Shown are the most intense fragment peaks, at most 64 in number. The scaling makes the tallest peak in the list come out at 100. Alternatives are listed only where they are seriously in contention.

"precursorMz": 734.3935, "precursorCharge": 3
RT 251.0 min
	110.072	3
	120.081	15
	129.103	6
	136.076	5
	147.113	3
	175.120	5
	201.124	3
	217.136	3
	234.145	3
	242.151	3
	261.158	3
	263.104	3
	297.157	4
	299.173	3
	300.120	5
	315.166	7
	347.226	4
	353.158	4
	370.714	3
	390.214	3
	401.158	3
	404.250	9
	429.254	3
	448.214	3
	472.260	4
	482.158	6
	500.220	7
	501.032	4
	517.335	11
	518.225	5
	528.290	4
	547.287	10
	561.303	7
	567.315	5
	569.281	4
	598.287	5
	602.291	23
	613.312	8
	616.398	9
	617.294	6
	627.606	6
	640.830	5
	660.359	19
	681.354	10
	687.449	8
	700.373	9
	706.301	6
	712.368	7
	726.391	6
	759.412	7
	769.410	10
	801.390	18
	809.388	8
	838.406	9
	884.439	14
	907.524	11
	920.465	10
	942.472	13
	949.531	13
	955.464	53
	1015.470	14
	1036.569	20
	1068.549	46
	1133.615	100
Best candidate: AN(+0.98)GVIFSHAGIPSDFAVLGLSK
Estimated probability: 95%
PTMs: deamidation on N2
Monoisotopic mass: 2200.1528 Da
Share of listed intensity explained: 52%
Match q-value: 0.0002
Protein's organism: Toxoplasma gondii
Neutral mass: 2200.159 Da
Order taken from the database: A1-G10, D14-A16
Peak labels:
	110.072	3 [imm H]
	120.081	15 [imm F]
	129.103	6 [y1-H2O]
	136.076	5 [none]
	147.113	3 [y1]
	175.120	5 [none]
	201.124	3 [int. LS]
	217.136	3 [none]
	234.145	3 [y2]
	242.151	3 [int. AGI]
	261.158	3 [int. IF]
	263.104	3 [int. DF]
	297.157	4 [none]
	299.173	3 [none]
	300.120	5 [int. PSD]
	315.166	7 [none]
	347.226	4 [y3]
	353.158	4 [int. SHAG]
	370.714	3 [none]
	390.214	3 [none]
	401.158	3 [none]
	404.250	9 [y4]
	429.254	3 [none]
	448.214	3 [none]
	472.260	4 [none]
	482.158	6 [none]
	500.220	7 [none]
	501.032	4 [none]
	517.335	11 [y5]
	518.225	5 [int. PSDFA]
	528.290	4 [none]
	547.287	10 [none]
	561.303	7 [none]
	567.315	5 [y11++]
	569.281	4 [none]
	598.287	5 [none]
	602.291	23 [none]
	613.312	8 [none]
	616.398	9 [y6]
	617.294	6 [int. PSDFAV]
	627.606	6 [none]
	640.830	5 [none]
	660.359	19 [none]
	681.354	10 [none]
	687.449	8 [none]
	700.373	9 [none]
	706.301	6 [none]
	712.368	7 [none]
	726.391	6 [none]
	759.412	7 [none]
	769.410	10 [none]
	801.390	18 [none]
	809.388	8 [b8-H2O]
	838.406	9 [none]
	884.439	14 [none]
	907.524	11 [none]
	920.465	10 [none]
	942.472	13 [none]
	949.531	13 [y9]
	955.464	53 [b10]
	1015.470	14 [none]
	1036.569	20 [y10]
	1068.549	46 [b11]
	1133.615	100 [y11]

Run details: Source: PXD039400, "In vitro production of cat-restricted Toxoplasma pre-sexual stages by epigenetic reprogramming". The study covers Homo sapiens and Toxoplasma gondii RH. Sample details: strain: RH AP2XII-1 mAID / AP2XI-2 mAID; material: infected human foreskin fibroblast cells; genotype: AP2XII-1 and AP2XI-2 conditional double knockdown (auxin-inducible degron); treatment: indole-3-acetic acid (AP2 depletion); time: 48 h; medium: DMEM with 10% fetal bovine serum. Digest: trypsin. Tandem mass spectra were obtained on Q Exactive HF.